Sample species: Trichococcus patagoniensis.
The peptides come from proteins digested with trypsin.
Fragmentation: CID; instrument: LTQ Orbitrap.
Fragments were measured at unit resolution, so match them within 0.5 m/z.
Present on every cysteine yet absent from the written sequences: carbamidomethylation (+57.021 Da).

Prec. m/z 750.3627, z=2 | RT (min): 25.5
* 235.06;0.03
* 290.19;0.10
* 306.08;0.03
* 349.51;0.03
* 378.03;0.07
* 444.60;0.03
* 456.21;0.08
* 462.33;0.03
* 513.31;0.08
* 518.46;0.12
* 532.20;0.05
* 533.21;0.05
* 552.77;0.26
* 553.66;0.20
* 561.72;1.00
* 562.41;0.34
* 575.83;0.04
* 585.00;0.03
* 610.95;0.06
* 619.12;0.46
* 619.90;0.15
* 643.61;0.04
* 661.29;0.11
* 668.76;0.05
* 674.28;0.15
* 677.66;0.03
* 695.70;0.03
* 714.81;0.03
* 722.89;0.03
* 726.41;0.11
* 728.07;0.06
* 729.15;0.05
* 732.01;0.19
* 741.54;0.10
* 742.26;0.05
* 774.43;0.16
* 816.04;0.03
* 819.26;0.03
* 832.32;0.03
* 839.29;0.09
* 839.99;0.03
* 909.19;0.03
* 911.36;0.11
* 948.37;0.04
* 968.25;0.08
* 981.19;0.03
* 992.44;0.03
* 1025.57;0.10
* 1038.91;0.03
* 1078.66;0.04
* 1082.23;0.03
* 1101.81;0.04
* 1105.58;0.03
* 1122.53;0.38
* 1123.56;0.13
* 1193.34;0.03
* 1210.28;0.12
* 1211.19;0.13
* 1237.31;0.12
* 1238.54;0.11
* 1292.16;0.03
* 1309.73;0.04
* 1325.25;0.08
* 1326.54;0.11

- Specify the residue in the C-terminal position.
  R = arginine.

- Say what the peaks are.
  * 290.19 = y2 +DR
* 532.20 = y4 +LE
* 661.29 = y5 +E
* 774.43 = y6 +I
* 911.36 = y7 +H
* 456.21 = y7²⁺
* 1025.57 = y8 +N
* 513.31 = y8²⁺
* 1122.53 = y9 +P
* 561.72 = y9²⁺
* 1237.31 = y10 +D
* 619.12 = y10²⁺
* 378.03 = b3 +YVD
* 726.41 = b6 +PNH
* 839.29 = b7 +I
* 968.25 = b8 +E
* 1105.58 = y9-NH3
* 552.77 = y9-H2O²⁺
* 235.06 = a2
* 741.54 = parent-H2O²⁺
* 1123.56 = y9 iso1

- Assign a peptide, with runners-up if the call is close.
  YVDPNHIELEDR (confident, 99%)

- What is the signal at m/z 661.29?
  The peak at m/z 661.29 is y5: the last 5 residues (ELEDR), charge 1+.

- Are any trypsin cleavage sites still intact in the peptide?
  It has none.